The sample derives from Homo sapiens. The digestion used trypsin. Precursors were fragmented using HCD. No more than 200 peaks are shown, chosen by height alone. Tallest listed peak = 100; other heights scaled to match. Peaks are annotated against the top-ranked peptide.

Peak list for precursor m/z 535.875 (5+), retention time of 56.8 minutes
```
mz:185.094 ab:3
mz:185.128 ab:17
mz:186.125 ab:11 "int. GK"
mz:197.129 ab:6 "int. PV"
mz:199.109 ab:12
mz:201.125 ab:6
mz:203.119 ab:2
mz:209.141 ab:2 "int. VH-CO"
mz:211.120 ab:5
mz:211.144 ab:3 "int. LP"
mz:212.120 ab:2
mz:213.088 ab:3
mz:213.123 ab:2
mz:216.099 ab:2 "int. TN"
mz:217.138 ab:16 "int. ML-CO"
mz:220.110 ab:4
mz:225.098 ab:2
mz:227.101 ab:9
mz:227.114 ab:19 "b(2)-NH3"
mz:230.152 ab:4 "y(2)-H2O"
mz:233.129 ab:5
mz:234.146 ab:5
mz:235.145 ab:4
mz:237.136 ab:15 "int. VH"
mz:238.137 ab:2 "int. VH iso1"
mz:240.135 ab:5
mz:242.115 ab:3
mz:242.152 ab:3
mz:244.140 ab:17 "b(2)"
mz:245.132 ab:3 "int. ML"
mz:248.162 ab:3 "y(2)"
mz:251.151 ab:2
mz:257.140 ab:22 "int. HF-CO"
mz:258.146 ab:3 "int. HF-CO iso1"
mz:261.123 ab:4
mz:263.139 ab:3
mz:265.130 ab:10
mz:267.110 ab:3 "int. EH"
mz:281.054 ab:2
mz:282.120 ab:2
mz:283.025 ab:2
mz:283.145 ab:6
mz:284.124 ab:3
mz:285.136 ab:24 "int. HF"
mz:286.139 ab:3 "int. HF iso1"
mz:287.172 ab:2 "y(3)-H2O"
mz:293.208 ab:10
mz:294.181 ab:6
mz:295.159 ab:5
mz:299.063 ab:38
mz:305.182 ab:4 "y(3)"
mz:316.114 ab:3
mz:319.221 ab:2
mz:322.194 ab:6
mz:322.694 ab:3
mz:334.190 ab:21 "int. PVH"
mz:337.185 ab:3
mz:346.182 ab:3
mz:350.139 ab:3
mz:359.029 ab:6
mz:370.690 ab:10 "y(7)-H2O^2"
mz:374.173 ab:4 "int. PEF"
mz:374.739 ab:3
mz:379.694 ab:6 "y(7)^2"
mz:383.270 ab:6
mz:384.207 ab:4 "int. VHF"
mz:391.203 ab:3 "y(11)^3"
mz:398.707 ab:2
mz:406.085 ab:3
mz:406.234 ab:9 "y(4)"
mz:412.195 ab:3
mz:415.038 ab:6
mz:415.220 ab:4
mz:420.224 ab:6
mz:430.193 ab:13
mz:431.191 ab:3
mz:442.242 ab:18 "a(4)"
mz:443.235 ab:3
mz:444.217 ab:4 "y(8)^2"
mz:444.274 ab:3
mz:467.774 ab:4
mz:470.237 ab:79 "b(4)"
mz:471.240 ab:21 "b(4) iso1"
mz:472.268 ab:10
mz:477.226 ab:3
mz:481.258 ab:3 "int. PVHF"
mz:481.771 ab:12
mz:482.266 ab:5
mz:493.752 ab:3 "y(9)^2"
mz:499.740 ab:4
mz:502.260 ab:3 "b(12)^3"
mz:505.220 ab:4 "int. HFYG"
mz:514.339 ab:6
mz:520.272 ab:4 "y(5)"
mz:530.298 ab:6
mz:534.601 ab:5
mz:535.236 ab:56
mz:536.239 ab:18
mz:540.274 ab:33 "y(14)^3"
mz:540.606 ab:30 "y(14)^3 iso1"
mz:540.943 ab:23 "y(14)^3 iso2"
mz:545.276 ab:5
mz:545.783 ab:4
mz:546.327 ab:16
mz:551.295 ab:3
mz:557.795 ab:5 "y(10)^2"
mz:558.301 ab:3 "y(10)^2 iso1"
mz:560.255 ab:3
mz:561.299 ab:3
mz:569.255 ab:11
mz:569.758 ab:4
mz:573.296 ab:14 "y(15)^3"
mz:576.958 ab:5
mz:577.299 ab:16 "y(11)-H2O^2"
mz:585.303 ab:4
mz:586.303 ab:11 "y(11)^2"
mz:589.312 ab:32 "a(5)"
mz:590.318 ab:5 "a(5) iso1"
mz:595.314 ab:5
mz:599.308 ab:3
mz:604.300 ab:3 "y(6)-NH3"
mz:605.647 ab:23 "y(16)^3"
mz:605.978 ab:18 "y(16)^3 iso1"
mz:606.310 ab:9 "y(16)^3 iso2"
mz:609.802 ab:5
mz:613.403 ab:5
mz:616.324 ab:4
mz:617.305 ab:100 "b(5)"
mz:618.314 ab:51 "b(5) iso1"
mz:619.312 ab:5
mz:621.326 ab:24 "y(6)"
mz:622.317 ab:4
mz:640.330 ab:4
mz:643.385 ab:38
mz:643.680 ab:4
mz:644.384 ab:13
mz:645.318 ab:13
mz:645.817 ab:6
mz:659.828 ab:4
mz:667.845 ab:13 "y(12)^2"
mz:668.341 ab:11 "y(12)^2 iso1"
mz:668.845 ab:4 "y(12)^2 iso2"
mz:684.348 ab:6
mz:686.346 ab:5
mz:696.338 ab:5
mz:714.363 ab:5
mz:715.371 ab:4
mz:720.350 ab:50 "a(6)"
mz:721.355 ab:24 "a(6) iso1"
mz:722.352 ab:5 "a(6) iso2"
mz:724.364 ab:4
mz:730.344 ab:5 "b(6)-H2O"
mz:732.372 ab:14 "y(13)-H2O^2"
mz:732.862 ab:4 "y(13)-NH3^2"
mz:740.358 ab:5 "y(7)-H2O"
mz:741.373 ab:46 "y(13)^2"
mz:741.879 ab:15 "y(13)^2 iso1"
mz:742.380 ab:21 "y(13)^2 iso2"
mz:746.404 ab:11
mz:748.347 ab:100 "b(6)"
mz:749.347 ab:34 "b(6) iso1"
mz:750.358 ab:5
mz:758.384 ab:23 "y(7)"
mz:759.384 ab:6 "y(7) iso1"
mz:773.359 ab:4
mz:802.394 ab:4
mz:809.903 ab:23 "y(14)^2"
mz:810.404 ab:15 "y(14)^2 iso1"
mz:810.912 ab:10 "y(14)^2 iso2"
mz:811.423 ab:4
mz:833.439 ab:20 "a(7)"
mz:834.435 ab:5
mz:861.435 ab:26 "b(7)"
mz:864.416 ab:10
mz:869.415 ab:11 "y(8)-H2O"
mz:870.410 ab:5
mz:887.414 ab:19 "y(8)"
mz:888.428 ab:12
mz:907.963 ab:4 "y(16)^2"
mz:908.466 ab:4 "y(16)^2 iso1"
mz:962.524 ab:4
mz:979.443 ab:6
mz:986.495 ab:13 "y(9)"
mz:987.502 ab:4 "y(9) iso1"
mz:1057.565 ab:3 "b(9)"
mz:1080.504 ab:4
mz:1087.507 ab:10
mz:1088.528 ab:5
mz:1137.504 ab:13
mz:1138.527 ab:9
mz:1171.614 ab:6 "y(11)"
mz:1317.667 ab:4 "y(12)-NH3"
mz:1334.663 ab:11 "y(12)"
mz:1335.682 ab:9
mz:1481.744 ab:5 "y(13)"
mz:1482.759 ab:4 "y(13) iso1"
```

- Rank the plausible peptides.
  1) SRPEFMLPVHFYGKVEHTNTGTK, 0.99

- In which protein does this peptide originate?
  Glycogen phosphorylase, liver form (PYGL, P06737), residues 193 to 215.

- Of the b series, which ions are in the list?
  b2, b4, b5, b6, b7, b9 and b12.